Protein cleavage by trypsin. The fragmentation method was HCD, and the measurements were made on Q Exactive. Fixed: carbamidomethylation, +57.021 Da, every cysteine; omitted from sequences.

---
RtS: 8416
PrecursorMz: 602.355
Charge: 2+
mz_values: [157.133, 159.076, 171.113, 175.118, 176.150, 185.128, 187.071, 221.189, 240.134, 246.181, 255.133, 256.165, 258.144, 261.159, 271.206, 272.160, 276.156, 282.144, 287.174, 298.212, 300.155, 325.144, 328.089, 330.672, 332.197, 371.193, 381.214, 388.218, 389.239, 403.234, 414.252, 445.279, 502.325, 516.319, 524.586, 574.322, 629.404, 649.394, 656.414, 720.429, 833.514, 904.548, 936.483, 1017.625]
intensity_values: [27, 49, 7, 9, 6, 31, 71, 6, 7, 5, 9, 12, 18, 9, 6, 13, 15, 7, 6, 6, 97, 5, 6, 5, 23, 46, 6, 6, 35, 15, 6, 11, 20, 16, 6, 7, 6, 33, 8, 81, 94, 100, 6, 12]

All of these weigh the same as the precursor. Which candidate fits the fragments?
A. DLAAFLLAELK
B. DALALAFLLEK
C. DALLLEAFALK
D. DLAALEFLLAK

Option B: DALALAFLLEK. For the b and y ions, the match counts are 5 for A, 11 for B, 4 for C and 5 for D.

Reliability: confident, 99%
What each peak is: {"157.13": "int AL-CO", "159.08": "a2", "185.13": "int AL", "187.07": "b2", "256.17": "int ALA", "258.14": "y2-H2O", "261.16": "int FL", "272.16": "a3", "276.16": "y2", "282.14": "b3-H2O", "298.21": "int LAL", "300.16": "b3", "332.20": "int LAF", "371.19": "b4", "389.24": "y3", "403.23": "int ALAF", "445.28": "int LAFL", "502.33": "y4", "649.39": "y5", "720.43": "y6", "833.51": "y7", "904.55": "y8", "1017.63": "y9"}